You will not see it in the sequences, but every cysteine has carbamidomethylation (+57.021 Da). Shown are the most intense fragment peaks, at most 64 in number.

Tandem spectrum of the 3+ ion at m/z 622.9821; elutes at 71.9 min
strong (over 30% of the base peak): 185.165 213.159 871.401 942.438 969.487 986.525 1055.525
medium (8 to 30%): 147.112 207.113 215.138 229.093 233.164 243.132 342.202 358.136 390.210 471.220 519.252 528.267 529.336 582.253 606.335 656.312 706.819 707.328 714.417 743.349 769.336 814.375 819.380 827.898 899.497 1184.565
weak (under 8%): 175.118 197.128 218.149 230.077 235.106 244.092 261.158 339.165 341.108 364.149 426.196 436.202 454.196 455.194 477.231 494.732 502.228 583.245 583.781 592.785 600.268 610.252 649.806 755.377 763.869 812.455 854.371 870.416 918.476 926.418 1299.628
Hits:
1) VLEINNEIAGASHEQSR | 99%
PTMs: none
Formula: C77H127N25O29
Calculated mass: 1865.9232 Da
Error: +0.7 ppm
Share of listed intensity explained: 62%
Backbone bonds with an ion: 13 of 16
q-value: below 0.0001
Identified fragments: 175.12 (y1), 185.17 (a2), 213.16 (b2), 215.14 (int. LE-CO), 229.09 (int. NN), 243.13 (int. LE), 244.09 (int. NE), 342.20 (b3), 358.14 (int. NNE), 390.21 (y3), 436.20 (y8++), 471.22 (int. EINN), 502.23 (y4-NH3), 519.25 (y4), 528.27 (y10++), 583.78 (y11-H2O++), 592.79 (y11++), 649.81 (y12++), 656.31 (y5), 743.35 (y6), 814.38 (y7), 819.38 (y15-NH3++), 827.90 (y15++), 854.37 (y8-NH3), 871.40 (y8), 942.44 (y9), 1055.53 (y10), 1184.57 (y11)
Likely interfering peptide: IFSANANPTLAK (2+), giving 147.11 (y1), 218.15 (y2), 261.16 (b2), 529.34 (y5), 714.42 (y7), 899.50 (y9), 986.53 (y10)

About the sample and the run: The sample: organism: Bdellovibrio bacteriovorus; material: cells; extract: whole cell extract; method: Q Exactive, HCD, 120 min gradient. The protease here was trypsin. Fragmentation by HCD.